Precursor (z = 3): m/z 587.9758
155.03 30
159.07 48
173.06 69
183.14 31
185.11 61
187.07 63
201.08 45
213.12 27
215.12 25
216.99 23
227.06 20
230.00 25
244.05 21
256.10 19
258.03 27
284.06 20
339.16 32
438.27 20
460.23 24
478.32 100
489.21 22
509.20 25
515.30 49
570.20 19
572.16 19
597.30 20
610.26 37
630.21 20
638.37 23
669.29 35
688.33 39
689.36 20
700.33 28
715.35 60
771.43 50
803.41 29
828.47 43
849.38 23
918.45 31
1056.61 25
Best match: AEDNFEDIITK(+8.01)PPVR(+10.01) 0.99
Monoisotopic mass: 1760.9064 Da | Precursor mass error: -0.5 ppm | Share of listed intensity explained: 35% | Protein's organism: Homo sapiens | Measured neutral mass: 1760.906 Da | Order not shown by the fragments: A1-E2, D3-E6, D7-I8, T10-K11
Fragment ions: 185.11 (y1); 284.06 (y2); 478.32 (y4); 715.35 (y6); 828.47 (y7); 1056.61 (y9); 201.08 (b2); 460.23 (y4-18); 597.30 (y5-17); 173.06 (a2)

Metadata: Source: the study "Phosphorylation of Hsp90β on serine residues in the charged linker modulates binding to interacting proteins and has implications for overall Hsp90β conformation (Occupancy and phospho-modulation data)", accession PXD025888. Origin (species): Homo sapiens. For these measurements the instrument was Orbitrap Fusion. Fragment tolerance: 0.5 m/z.